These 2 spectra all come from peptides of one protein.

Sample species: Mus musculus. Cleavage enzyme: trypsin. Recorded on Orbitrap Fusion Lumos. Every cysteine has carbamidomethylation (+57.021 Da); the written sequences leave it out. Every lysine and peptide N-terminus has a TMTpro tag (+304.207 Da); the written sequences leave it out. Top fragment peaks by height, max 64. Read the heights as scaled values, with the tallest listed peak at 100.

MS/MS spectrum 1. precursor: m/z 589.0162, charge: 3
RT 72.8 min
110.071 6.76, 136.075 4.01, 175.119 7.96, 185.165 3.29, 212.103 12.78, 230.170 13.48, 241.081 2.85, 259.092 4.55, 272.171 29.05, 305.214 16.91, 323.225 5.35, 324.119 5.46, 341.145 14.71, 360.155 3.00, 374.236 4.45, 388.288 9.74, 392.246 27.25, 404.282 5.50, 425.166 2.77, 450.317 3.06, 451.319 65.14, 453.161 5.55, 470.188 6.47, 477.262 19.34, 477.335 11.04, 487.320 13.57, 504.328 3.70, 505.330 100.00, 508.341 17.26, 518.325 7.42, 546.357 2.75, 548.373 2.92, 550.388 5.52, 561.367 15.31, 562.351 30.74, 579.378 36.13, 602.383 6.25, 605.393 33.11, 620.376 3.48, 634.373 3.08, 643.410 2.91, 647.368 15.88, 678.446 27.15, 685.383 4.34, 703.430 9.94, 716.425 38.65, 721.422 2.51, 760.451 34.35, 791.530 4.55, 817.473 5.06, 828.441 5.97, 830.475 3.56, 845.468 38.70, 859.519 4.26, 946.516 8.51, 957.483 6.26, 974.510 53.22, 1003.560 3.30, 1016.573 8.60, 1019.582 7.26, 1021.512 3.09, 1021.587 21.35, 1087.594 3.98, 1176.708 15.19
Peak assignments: y1+ (451.319), y2+ (579.378), y3+ (678.446), y4+ (791.530), b1+ (392.246), b2+ (505.330), b3+ (602.383), b4+ (716.425), b5+ (845.468), b6+ (974.510), b7+ (1087.594), y2-H2O+ (561.367), y2-NH3+ (562.351), b2-H2O+ (487.320), b5-NH3+ (828.441), b6-NH3+ (957.483), a2+ (477.335), a5+ (817.473), a6+ (946.516), internal PN (212.103), internal EE-H2O (241.081), internal EE (259.092), internal PNE (341.145), internal PNEE (470.188), intact tag (305.214)
Rank 1: SLPNEEIVQK
Certainty: 99%
Lower-ranked matches: none

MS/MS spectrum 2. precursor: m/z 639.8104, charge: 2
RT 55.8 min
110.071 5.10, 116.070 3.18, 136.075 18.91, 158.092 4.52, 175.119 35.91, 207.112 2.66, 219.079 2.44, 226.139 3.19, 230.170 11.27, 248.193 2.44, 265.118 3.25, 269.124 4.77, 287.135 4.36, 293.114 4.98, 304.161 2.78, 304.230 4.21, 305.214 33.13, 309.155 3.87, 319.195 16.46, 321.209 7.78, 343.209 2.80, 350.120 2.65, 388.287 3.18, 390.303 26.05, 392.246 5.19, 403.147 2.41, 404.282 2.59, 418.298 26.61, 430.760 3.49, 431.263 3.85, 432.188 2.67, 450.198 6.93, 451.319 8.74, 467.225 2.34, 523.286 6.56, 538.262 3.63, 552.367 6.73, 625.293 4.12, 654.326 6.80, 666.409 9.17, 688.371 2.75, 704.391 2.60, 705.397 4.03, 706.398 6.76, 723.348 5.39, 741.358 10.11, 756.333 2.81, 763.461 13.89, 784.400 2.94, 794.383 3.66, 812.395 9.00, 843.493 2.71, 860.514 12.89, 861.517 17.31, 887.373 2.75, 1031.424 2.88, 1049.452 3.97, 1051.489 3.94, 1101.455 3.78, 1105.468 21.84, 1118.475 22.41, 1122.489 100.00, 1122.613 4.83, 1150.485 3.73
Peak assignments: y1+ (175.119), y2+ (304.161), y3+ (467.225), y4+ (538.262), y5+ (625.293), y6+ (756.333), y7+ (887.373), b1+ (392.246), b2+ (523.286), b3+ (654.326), b4+ (741.358), b5+ (812.395), y1-NH3+ (158.092), y2-NH3+ (287.135), y3-NH3+ (450.198), b4-H2O+ (723.348), b5-H2O+ (794.383), a5+ (784.400), internal MMS (350.120), immonium Y (136.075), intact tag (305.214)
Rank 1: SMMSAYER
Certainty: 99%
Lower-ranked matches: none

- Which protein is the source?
  Protein SON (Son, Q9QX47).